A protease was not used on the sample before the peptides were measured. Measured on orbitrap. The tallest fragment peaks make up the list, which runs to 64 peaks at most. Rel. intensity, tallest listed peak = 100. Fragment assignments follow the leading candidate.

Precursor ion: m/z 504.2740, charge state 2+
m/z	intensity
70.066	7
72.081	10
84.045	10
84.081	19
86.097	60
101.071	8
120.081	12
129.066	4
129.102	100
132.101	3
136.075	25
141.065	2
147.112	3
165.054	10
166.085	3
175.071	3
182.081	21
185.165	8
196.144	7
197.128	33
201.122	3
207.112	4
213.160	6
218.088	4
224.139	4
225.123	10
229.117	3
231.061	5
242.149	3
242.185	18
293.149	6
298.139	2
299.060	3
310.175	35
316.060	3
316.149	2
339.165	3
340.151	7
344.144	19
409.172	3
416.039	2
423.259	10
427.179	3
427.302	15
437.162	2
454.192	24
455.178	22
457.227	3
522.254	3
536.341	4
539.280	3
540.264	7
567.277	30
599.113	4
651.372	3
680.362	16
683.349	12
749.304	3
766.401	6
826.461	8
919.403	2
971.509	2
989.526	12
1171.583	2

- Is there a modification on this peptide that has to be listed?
  Nope.

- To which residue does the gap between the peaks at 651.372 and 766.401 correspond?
  Gap of 115.029 observed, consistent with residue mass 115.027 for aspartate (D).

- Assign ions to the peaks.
  84.045 imm. Q-NH3 | 84.081 imm. K-NH3 | 86.097 imm. L/I | 101.071 a1 | 136.075 imm. Y | 182.081 y1 | 201.122 int LD-CO | 224.139 b2-H2O | 225.123 b2-NH3 | 229.117 int LD | 231.061 int DD | 242.149 b2 | 242.185 int LK | 293.149 y2-NH3 | 310.175 y2 | 339.165 b3-H2O | 340.151 b3-NH3 | 344.144 int LDD | 423.259 y3 | 454.192 b4-H2O | 455.178 b4-NH3 | 457.227 int LDDI | 536.341 y4 | 567.277 b5-H2O | 651.372 y5 | 680.362 b6-H2O | 766.401 y6 | 826.461 b7

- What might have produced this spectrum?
  QLDDILKY
Reliability: very high, 99%

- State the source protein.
  Sodium/potassium-transporting ATPase subunit alpha-1 (ATP1A1, P05023), residues 677 to 684.

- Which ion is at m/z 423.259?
  The ion at m/z 423.259 is y3, corresponding to the last 3 residues (LKY), charge 1+.

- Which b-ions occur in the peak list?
  b2 and b7.